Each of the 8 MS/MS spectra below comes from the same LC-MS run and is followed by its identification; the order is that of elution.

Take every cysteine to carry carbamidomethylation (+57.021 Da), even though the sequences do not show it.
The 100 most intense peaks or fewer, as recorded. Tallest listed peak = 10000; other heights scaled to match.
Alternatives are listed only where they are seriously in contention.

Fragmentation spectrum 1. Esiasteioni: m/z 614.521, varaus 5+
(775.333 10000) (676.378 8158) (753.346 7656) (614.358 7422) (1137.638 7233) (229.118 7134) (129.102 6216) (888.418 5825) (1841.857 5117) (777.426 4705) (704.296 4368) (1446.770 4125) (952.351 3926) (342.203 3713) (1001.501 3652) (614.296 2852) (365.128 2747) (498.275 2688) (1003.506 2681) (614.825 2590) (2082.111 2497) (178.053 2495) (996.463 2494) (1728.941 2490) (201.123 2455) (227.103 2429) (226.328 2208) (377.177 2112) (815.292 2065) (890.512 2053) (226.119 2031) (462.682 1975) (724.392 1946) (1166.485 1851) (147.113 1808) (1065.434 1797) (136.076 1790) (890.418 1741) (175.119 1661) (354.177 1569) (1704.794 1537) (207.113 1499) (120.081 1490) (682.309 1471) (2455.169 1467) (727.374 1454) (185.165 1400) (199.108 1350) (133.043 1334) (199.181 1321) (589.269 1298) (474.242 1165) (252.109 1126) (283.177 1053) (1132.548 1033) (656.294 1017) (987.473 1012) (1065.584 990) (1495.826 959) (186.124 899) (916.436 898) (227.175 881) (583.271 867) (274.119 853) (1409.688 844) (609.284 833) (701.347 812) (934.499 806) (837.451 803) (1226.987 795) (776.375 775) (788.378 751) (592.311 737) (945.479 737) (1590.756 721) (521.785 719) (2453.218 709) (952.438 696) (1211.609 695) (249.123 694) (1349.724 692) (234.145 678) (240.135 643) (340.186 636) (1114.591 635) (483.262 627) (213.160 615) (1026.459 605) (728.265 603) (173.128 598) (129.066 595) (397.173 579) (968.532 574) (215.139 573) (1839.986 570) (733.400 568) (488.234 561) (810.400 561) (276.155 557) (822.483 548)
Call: KQELDSSQAPQQPGKPPDPGRPTQPGLSK (high, 90%)
Peak identities:
120.081  b2-H2O++
129.102  y1-H2O
147.113  y1
234.145  y2
240.135  b2-NH3
701.347  b6
788.378  b7
916.436  b8
987.473  b9
1137.638  y11
1211.609  b23-H2O++
1349.724  y13
1446.770  y14
1728.941  y17
1839.986  y18-NH3
2082.111  y20

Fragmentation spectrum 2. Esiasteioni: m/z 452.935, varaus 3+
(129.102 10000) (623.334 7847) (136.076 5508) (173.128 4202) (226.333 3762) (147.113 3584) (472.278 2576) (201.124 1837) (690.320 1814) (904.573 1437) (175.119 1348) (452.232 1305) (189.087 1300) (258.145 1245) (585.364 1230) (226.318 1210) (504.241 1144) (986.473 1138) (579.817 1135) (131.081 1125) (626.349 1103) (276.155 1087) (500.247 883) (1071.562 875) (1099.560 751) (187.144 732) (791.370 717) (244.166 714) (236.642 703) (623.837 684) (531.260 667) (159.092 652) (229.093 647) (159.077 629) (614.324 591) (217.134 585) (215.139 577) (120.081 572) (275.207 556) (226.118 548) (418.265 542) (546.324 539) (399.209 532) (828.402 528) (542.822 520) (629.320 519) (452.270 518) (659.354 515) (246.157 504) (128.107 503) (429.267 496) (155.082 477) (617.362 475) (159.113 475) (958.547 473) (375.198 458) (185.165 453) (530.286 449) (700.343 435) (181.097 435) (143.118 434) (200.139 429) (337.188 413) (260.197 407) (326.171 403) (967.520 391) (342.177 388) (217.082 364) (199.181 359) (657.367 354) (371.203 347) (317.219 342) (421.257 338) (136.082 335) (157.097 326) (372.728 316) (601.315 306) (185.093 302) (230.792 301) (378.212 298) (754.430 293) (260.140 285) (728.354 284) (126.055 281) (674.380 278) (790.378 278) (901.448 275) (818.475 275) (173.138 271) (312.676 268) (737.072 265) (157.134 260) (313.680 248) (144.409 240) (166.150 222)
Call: KMGVDKIIPVEK (high, 90%)
Peak identities:
129.102  y1-H2O
147.113  y1
236.642  y4++
258.145  y2-H2O
260.140  b2
276.155  y2
378.212  b7-NH3++
399.209  b4-NH3
472.278  y4
531.260  b5
585.364  y5
659.354  b6
754.430  b7-H2O
Likely co-fragmented peptide: LTWEEAR, charge 2, m/z 452.73; its peaks: y1 175.119, b2 215.139, y2 246.157, y3 375.198, y4 504.241, y5 690.320, y6 791.370

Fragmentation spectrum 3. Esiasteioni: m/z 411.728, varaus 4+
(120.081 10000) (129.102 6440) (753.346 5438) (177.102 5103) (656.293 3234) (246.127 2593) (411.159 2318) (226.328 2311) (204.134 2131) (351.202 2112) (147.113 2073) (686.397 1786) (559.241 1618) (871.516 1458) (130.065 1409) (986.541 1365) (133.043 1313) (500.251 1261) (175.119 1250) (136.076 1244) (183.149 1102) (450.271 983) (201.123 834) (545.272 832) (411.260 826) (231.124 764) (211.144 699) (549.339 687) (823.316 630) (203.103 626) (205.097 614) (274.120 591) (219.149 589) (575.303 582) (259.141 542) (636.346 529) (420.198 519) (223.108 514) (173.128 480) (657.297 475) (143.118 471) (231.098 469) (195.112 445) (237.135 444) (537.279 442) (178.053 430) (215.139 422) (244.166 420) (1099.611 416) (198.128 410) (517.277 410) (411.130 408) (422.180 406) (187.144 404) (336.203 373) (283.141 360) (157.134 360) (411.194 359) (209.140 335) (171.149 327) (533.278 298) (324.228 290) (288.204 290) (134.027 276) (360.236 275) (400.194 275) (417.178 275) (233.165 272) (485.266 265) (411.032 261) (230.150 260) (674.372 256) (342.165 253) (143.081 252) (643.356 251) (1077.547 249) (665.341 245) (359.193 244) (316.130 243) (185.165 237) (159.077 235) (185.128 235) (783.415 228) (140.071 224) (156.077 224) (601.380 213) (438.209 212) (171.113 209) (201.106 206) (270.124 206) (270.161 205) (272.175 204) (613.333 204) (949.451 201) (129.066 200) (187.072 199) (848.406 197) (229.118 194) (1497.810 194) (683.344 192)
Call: AGEGRRTMTIVLDPK (high, 90%)
Peak identities:
129.066  b2
129.102  y1-H2O
147.113  y1
244.166  y2
342.165  y3-NH3
359.193  y3
537.279  b10++
643.356  b12++

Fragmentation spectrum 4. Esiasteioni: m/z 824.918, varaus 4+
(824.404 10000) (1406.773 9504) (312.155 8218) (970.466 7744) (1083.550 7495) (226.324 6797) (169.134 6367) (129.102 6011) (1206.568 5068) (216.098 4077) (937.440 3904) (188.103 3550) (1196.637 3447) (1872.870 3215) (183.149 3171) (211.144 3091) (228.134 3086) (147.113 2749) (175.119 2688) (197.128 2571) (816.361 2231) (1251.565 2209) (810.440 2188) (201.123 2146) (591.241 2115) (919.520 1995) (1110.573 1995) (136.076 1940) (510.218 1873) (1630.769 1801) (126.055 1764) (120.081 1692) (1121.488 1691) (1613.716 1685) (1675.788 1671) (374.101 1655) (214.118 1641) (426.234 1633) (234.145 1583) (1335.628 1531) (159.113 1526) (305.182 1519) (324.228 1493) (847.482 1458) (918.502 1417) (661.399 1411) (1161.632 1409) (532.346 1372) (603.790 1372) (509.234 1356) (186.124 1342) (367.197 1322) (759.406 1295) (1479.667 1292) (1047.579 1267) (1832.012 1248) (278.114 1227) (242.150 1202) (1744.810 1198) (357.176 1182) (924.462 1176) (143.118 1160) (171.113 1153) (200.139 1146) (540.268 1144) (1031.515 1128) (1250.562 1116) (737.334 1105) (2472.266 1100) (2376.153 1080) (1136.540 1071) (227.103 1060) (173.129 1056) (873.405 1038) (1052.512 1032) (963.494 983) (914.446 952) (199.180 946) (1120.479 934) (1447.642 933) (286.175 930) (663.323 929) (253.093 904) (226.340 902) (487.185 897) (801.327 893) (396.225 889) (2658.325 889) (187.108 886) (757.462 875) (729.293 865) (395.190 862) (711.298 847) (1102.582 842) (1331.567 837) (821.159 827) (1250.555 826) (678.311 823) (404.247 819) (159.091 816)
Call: QSPVDIDTGTAQHDPSLQPLLICYDKVASK (high, 90%)
Peak identities:
129.102  y1-H2O
136.076  Imm-Y
147.113  y1
188.103  a2
216.098  b2
234.145  y2
305.182  y3
312.155  PVD internal
324.228  PLL internal
395.190  b4-NH3
404.247  y4
426.234  PSLQ internal
509.234  b5-H2O
510.218  b5-NH3
532.346  y5
540.268  PVDID internal
759.406  y13-NH3++
810.440  y7
816.361  b16-H2O++
873.405  b17-NH3++
937.440  b18-NH3++
970.466  y8
1083.550  y9
1196.637  y10
1406.773  y12
1447.642  b14-H2O
1744.810  b17-H2O
1832.012  y16
1872.870  b18-H2O

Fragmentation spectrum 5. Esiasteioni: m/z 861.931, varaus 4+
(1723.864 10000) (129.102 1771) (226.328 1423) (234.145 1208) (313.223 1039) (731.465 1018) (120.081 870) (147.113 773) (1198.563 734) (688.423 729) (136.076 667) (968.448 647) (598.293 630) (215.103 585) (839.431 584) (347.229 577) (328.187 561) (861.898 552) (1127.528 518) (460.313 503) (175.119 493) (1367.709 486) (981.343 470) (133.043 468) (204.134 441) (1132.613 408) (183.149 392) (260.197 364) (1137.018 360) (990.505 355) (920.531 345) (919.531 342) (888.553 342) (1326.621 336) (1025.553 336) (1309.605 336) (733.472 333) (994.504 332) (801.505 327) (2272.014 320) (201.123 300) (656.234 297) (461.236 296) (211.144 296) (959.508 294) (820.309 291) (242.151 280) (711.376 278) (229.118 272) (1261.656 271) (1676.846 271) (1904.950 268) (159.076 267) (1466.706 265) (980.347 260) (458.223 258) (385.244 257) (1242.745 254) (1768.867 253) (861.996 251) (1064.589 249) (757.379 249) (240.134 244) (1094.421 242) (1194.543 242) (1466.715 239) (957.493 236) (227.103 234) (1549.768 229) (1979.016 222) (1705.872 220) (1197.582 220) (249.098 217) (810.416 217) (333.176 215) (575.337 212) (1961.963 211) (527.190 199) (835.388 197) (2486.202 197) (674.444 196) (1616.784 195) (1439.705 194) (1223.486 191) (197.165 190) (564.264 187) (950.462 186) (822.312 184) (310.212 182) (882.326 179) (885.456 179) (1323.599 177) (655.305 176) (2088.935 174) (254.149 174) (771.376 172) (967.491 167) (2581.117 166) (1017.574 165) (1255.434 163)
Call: VDLFYLHAPDHGTPIVETLQACQQLHQEGK (very high, 99%)
Peak identities:
120.081  Imm-F
129.102  y1-H2O
133.043  Imm-C(cam)
136.076  Imm-Y
147.113  y1
204.134  y2
215.103  b2
310.212  PIV internal
328.187  b3
333.176  y3
461.236  y4
564.264  y9++
598.293  y5
655.305  y11-NH3++
711.376  y6
839.431  y7
950.462  y8-NH3
959.508  b8
967.491  y8
994.504  b18-H2O++
1127.528  y9
1198.563  y10
1309.605  y11-NH3
1326.621  y11
1439.705  y12
1466.706  b13
1676.846  b15
1768.867  y15
1904.950  b17
1961.963  y17-NH3
1979.016  y17
2486.202  y22
Likely co-fragmented peptide: KEAESCDCLQGFQLTHSLGGGTGSGMGTLLISK, charge 4, m/z 860.66; its peaks: y2 234.145, y3 347.229, b4 458.223, y4 460.313, y6 674.444, y7 731.465, b7 820.309, y9 919.531, b8 980.347

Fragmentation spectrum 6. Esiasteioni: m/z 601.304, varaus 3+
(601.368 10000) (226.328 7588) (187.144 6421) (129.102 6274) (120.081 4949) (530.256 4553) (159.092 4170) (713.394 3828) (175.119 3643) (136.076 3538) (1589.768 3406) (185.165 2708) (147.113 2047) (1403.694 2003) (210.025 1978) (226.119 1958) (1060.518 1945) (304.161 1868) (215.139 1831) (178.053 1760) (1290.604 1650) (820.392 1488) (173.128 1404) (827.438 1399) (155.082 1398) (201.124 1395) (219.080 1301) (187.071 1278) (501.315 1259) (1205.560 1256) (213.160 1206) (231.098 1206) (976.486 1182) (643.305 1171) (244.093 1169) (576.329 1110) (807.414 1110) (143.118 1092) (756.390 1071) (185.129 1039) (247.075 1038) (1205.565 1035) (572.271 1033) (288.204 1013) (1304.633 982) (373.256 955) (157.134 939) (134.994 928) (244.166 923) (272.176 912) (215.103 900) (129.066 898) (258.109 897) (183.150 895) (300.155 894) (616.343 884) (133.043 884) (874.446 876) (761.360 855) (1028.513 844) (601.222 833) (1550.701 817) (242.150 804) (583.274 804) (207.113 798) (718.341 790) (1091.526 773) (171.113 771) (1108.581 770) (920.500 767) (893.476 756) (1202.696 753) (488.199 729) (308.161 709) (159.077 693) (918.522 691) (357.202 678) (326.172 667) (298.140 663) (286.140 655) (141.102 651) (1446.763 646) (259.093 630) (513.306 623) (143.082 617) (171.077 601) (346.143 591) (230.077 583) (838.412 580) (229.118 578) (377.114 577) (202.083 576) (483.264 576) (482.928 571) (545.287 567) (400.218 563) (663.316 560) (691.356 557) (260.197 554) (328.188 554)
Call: LVTDCIAAMNPDNVLR (high, 90%)
Peak identities:
133.043  Imm-C(cam)
175.119  y1
185.165  a2
213.160  b2
288.204  y2
357.202  y6++
501.315  y4
616.343  y5
713.394  y6
827.438  y7
Likely co-fragmented peptide: TLWLFDINRDPEER, charge 3, m/z 601.97; its peaks: b2 215.139, y2 304.161, y4 530.256, y8 1028.513, y10 1290.604, y11 1403.694, y12 1589.768

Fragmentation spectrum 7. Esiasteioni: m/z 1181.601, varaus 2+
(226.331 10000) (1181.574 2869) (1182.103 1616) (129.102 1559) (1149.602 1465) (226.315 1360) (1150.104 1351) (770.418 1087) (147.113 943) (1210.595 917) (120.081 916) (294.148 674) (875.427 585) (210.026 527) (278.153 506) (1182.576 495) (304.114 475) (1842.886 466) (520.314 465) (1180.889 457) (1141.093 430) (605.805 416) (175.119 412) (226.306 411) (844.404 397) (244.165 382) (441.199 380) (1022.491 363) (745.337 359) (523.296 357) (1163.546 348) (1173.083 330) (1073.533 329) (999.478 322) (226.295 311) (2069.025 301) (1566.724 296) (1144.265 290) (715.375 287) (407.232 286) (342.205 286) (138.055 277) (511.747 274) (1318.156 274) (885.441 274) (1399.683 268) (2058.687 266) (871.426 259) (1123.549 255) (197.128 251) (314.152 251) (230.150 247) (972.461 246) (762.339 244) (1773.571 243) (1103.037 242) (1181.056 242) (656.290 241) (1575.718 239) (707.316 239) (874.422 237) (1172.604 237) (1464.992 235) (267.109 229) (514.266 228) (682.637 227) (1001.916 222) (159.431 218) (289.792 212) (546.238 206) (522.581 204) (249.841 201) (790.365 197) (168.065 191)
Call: SSEIEQAVQSLDRNGIDLLM[Oxidation]K (high, 90%)
Peak identities:
129.102  y1-H2O
147.113  y1
230.150  y2-CH4SO
294.148  y2
304.114  b3
407.232  y3
520.314  y4
546.238  b5
656.290  b6-H2O
745.337  b7
844.404  b8
972.461  b9
1149.602  parent-CH4SO++
1150.104  parent-CH4SO++ isotope
1172.604  parent-H2O++
1173.083  parent-NH3++
1842.886  b17

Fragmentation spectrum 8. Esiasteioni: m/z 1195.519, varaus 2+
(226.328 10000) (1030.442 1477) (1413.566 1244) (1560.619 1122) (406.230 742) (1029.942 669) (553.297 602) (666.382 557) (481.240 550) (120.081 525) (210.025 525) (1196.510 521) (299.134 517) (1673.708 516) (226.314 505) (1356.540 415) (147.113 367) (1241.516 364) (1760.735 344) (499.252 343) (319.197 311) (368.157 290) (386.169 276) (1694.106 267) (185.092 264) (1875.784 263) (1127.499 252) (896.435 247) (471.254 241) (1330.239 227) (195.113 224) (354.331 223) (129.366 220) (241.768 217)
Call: LSMPSGGSLFGDDDDDDLFSTAK (very high, 99%)
Peak identities:
120.081  Imm-F
147.113  y1
299.134  PSGG internal
319.197  y3
386.169  PSGGS internal
406.230  y4
499.252  PSGGSL internal
553.297  y5
666.382  y6
896.435  y8
1029.942  y20++
1030.442  y20++ isotope
1241.516  y11
1356.540  y12
1413.566  y13
1560.619  y14
1673.708  y15
1760.735  y16

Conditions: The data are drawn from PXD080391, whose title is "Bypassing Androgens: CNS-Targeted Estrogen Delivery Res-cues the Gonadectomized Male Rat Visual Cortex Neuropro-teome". Sample: Rattus norvegicus. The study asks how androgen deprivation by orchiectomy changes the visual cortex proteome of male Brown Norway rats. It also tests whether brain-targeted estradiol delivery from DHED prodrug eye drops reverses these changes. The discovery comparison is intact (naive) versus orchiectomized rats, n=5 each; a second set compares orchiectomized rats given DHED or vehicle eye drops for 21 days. Sample details: strain: Brown Norway; material: visual cortex. Enzyme: trypsin. Acquisition was done on Orbitrap Exploris 480.